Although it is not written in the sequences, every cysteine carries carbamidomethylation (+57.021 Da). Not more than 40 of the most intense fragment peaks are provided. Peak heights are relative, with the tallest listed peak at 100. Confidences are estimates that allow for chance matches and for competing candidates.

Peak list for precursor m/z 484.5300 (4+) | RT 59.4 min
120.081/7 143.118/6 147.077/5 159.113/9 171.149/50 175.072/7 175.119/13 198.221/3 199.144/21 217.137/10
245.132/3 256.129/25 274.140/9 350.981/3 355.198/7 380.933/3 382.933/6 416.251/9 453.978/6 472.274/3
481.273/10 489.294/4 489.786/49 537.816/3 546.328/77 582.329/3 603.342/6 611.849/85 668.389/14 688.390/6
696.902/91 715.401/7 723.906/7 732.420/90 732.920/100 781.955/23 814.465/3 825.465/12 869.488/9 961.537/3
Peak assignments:
696.90 → y11++
732.42 → y5
611.85 → y9++
546.33 → y8++
171.15 → a2
489.79 → y7++
256.13 → int VSS-H2O
781.96 → y13++
199.14 → b2
668.39 → y10++
175.12 → y1
825.47 → y14++
481.27 → y7-NH3++
217.14 → int LM-CO
416.25 → y6++
274.14 → int VSS
723.91 → b14++
715.40 → y5-NH3
175.07 → int SS
120.08 → imm F
355.20 → b4-H2O
603.34 → y9-NH3++
688.39 → y11-NH3++
147.08 → int SS-CO
489.29 → y3
814.47 → y6-NH3
537.82 → y8-NH3++
961.54 → y7-NH3
245.13 → int LM
472.27 → b5
582.33 → b7-H2O
Rank 1: VVSSVAGLMLFVSRKWR (0.99)
Mods: none | Mass error: -0.8 ppm | Matched intensity: 82% | Bond coverage: 13 of 16 | Observed mass: 1934.091 Da

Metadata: The analysed material came from Homo sapiens. Digest: trypsin. These are HCD spectra.